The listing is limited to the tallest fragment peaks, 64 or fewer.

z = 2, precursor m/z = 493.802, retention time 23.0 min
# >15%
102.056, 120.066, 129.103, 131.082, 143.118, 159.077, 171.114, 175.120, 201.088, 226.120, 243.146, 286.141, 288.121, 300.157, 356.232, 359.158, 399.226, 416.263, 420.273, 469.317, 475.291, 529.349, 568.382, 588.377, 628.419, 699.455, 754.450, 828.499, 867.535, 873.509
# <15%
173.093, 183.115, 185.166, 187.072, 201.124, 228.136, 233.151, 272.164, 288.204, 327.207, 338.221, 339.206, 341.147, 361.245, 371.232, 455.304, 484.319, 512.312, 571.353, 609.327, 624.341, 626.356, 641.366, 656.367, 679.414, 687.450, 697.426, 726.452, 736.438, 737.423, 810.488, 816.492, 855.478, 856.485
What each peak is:
y1	120.066
y2	233.151
y3	361.245
y4	475.291
y5	588.377
y6	687.450
y7	816.492
y8	873.509
b2	171.114
b3	300.157
b4	399.226
b5	512.312
b6	626.356
b7	754.450
b8	867.535
y1-H2O	102.056
y5-NH3	571.353
y8-NH3	856.485
b6-NH3	609.327
b7-H2O	736.438
b7-NH3	737.423
a2	143.118
a3	272.164
a4	371.232
a5	484.319
a7	726.452
internal GEV	286.141
internal VLN	327.207
internal LNK	356.232
internal LNKI	469.317
Candidate sequences:
1. LGEVLNKIT: secure, 99%
Mods: none
Calculated mass: 985.5808 Da
Share of listed intensity explained: 40%
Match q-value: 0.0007
Protein: ATP synthase subunit delta (atpH, A0A1M6HNW3)
Residues: 126-134
Order not fixed by the main ion series: none

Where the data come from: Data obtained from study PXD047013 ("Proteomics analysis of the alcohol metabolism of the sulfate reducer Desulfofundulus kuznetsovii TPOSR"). In terms of species, the sample is from Desulfofundulus sp. TPOSR. The sample: strain: TPOSR (DSM 110707); genome: GCF_011393055.1; material: cells; treatment: methanol (20 mM) as electron donor; time: mid-exponential phase. Protease: trypsin. Instrument used: Orbitrap Exploris 480. Fragmentation used: HCD.